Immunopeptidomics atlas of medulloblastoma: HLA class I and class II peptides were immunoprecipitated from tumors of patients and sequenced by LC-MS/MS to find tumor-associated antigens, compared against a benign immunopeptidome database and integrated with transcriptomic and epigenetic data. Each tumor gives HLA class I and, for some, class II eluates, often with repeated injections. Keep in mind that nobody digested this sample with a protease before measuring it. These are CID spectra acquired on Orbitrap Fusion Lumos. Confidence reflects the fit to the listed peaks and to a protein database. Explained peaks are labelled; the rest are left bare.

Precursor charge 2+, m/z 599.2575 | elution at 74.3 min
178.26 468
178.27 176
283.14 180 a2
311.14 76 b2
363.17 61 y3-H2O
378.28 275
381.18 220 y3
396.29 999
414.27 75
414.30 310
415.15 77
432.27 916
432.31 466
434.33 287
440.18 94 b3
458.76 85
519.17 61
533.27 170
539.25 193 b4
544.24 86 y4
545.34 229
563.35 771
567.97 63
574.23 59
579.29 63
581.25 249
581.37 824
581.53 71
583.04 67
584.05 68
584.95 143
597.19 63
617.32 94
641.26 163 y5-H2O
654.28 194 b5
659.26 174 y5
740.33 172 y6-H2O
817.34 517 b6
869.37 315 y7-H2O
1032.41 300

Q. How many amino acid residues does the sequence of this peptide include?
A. 9 amino acid residues.

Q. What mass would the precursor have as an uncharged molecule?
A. Evaluating 2 × (m/z − 1.00728) gives 1196.500 Da.

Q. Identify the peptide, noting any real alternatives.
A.
* FYEVDYNTF (confidence 99%)